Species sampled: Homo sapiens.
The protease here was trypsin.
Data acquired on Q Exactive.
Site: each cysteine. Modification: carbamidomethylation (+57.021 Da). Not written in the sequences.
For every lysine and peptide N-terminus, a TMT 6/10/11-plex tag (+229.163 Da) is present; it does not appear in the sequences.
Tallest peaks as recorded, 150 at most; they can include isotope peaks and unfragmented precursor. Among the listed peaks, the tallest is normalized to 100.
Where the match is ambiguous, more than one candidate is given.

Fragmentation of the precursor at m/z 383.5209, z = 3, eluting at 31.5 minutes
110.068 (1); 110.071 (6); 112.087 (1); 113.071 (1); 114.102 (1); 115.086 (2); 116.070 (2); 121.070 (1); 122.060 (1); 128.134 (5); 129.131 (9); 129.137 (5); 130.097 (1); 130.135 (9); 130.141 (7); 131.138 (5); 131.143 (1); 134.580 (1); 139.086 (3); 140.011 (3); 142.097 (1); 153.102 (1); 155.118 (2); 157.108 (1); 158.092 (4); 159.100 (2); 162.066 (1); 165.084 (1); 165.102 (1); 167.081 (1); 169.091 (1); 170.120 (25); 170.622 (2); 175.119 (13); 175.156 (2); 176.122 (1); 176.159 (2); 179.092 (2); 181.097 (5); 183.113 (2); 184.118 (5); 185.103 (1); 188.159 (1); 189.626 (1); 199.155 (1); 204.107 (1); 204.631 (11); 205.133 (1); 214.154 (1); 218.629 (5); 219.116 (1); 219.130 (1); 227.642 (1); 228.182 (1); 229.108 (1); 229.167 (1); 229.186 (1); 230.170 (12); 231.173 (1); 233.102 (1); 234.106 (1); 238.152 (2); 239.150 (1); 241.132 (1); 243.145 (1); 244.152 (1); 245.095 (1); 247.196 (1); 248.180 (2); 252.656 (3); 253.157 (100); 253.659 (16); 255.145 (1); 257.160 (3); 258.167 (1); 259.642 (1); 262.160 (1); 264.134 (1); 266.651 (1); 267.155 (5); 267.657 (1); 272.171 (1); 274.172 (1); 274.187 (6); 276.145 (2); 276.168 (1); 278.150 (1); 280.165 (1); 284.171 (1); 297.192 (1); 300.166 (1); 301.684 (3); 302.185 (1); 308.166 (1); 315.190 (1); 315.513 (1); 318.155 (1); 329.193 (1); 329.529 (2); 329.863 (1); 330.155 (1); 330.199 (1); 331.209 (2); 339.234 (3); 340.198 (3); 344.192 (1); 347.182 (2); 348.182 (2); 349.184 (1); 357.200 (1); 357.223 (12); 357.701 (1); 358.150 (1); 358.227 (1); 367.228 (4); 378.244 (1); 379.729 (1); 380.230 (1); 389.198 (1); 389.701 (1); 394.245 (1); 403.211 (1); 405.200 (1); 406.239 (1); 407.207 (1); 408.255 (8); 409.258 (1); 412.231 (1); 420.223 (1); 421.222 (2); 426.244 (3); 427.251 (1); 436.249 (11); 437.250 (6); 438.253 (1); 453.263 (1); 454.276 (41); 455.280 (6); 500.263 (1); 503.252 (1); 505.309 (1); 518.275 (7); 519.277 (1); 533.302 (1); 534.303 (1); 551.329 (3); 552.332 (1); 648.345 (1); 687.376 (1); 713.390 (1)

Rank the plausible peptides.
HS(+79.97)PPM(+15.99)VR, 99%

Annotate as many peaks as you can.
y4-CH4SO 454.28
y1 175.12
intact tag 230.17
y3-CH4SO 357.22
b2-H3PO4 436.25
reporter 129.13
reporter 130.14
reporter 130.14
y4 518.28
b2-H3PO4 iso1 437.25
y4-CH4SO iso1 455.28
immonium H 110.07
y2 274.19
b3-H3PO4++ 267.16
b1++ 184.12
reporter 128.13
reporter 129.14
b2-H3PO4++ 218.63
reporter 131.14
b1 367.23
y1-NH3 158.09
y2-NH3 257.16
a1 339.23
y5-CH4SO 551.33
y3 421.22
b3-H3PO4 533.30
y3-CH4SO iso1 358.23
y4 iso1 519.28
b2-H3PO4 iso2 438.25
y4-CH4SO++ 227.64
b3-H3PO4 iso1 534.30
immonium R-NH3 112.09
b3-H3PO4++ iso1 267.66
y3-H2O 403.21
intact tag iso1 231.17
y1-H2O 157.11
y2-NH3 iso1 258.17
b5-H3PO4++ 389.20
y5-CH4SO++ 276.17
y5++ 308.17
y4++ 259.64
y5-CH4SO iso1 552.33
reporter 131.14
b5-H3PO4++ iso1 389.70
y4-H2O 500.26
y1 iso1 176.12
b2-H3PO4++ iso1 219.13

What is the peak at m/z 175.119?
At m/z 175.119: y1, corresponding to the last residue (R), charge 1+.

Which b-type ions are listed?
b1.

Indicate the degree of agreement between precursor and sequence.
The calculated value is m/z 383.5210, and the resulting error is -0.3 ppm.

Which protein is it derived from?
Phosphoribosyl pyrophosphate synthase-associated protein 2 (PRPSAP2, O60256), residues 226 to 232.